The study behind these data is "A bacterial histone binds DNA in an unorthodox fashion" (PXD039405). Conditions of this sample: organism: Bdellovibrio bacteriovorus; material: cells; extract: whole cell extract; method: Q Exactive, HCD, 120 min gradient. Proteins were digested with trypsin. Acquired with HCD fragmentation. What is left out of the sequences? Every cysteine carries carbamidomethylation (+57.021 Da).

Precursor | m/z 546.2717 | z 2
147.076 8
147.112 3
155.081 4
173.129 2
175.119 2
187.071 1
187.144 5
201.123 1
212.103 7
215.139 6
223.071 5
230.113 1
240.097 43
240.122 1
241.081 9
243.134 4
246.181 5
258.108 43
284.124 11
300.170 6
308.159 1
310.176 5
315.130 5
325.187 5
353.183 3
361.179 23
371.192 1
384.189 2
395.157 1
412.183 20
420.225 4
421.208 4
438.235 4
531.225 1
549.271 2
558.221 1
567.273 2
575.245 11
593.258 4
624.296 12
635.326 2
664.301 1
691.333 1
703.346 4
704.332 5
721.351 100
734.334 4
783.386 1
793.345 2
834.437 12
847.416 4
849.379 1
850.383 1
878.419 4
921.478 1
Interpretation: EQIPGEQYK (prob. 99%)
Modified residues: none; Monoisotopic mass: 1090.5295 Da; Cleavages seen: 7 of 8; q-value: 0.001; From protein: Transcription termination/antitermination protein NusA (nusA, A0A150WBV4); Residues: 171-179; Protein's organism: Bdellovibrio bacteriovorus; Measured neutral mass: 1090.529 Da; Stretches of unproven order: E1-Q2
Ions assigned:
* 147.11 = y1
* 155.08 = internal PG
* 187.07 = internal GE
* 230.11 = a2
* 240.10 = b2-H2O
* 241.08 = b2-NH3
* 258.11 = b2
* 284.12 = internal PGE
* 310.18 = y2
* 315.13 = internal GEQ
* 353.18 = b3-H2O
* 361.18 = y6++
* 371.19 = b3
* 412.18 = internal PGEQ
* 420.23 = y3-H2O
* 421.21 = y3-NH3
* 438.24 = y3
* 549.27 = y4-H2O
* 567.27 = y4
* 575.25 = internal PGEQY
* 624.30 = y5
* 703.35 = y6-H2O
* 721.35 = y6
* 834.44 = y7